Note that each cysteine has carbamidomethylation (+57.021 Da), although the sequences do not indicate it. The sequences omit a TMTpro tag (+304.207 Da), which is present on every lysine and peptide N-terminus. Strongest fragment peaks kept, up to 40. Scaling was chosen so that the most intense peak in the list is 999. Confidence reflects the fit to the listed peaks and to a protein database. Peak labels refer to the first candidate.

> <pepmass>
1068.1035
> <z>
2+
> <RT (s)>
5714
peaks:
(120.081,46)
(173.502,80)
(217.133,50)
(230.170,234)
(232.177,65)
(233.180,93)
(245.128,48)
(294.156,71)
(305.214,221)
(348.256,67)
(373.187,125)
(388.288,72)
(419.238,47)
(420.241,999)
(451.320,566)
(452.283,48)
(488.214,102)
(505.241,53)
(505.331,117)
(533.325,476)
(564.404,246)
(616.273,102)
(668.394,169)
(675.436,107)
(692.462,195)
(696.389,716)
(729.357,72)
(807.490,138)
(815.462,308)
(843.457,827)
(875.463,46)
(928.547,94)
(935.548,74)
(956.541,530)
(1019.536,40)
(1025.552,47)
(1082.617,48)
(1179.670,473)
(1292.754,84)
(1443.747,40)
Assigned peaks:
451.320 → y1 +K
564.404 → y2 +L
692.462 → y3 +Q
807.490 → y4 +D
935.548 → y5 +Q
1082.617 → y6 +F
1179.670 → y7 +P
1292.754 → y8 +L
420.241 → b1 +D
533.325 → b2 +I
696.389 → b3 +Y
843.457 → b4 +F
956.541 → b5 +L
1443.747 → b9
675.436 → y3-NH3
505.331 → a2
668.394 → a3
815.462 → a4
928.547 → a5
217.133 → int PF-CO
245.128 → int PF
373.187 → int PFQ
488.214 → int PFQD
616.273 → int PFQDQ
729.357 → int PFQDQL
120.081 → immonium F
305.214 → tag ion
ID: DIYFLPFQDQLK
Assignment confidence: 99%
Next best: none
Mods: only the fixed ones; Chemical formula: C90[13C]14H157N17[15N]4O26; Calculated mass: 2134.1960 Da; Mass error: -1.7 ppm; Backbone bonds with an ion: 11 of 11; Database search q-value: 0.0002; Measured neutral mass: 2134.192 Da; Order not fixed by the main ion series: none

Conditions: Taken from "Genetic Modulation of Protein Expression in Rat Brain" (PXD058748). The origin of the sample is Rattus norvegicus. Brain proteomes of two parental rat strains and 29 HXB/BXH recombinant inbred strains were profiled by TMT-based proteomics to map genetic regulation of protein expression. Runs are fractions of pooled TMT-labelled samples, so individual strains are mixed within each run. The proteins were cleaved with trypsin. Fragmentation by HCD; spectra measured on Orbitrap Fusion.